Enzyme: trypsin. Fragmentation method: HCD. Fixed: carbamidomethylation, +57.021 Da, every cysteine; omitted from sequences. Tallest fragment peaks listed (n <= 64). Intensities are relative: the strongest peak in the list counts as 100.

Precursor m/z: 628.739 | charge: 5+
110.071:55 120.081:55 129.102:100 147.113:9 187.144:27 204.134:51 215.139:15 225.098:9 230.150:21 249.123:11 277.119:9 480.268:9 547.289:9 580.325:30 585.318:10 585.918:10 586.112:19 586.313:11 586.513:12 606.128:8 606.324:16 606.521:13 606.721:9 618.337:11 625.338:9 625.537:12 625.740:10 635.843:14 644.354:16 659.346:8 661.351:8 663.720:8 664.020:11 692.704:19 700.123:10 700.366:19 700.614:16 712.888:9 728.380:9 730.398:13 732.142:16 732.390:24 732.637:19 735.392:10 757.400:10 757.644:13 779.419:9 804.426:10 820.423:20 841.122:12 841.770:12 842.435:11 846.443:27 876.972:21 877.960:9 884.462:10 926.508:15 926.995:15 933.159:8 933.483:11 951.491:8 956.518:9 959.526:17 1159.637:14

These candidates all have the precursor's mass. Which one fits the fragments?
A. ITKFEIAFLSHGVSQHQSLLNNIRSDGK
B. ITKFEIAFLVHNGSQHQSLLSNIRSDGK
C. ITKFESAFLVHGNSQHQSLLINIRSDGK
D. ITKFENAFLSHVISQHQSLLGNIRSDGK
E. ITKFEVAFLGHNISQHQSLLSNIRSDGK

Select D (ITKFENAFLSHVISQHQSLLGNIRSDGK). b and y ions matched: 9 for A, 6 for B, 5 for C, 22 for D and 7 for E.

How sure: high
Fragment matches:
110.07 imm. H
120.08 imm. F
129.10 y1-H2O
147.11 y1
187.14 a2
204.13 y2
215.14 b2
225.10 internal SH
230.15 internal TK
249.12 internal FE-CO
277.12 internal FE
480.27 y9^2+
547.29 y15^3+
580.33 y11^2+
625.34 parent-NH3^5+
625.54 parent-NH3^5+ isotope
625.74 parent-NH3^5+ 2nd isotope
644.35 y12^2+
692.70 y19^3+
712.89 y13^2+
730.40 y20^3+
779.42 y21^3+
804.43 b7
820.42 y15^2+
841.12 y23^3+
846.44 y8
876.97 y16^2+
926.51 y17^2+
927.00 b16^2+
933.16 y25^3+
933.48 b8-H2O
951.49 b8
959.53 y9
1159.64 y11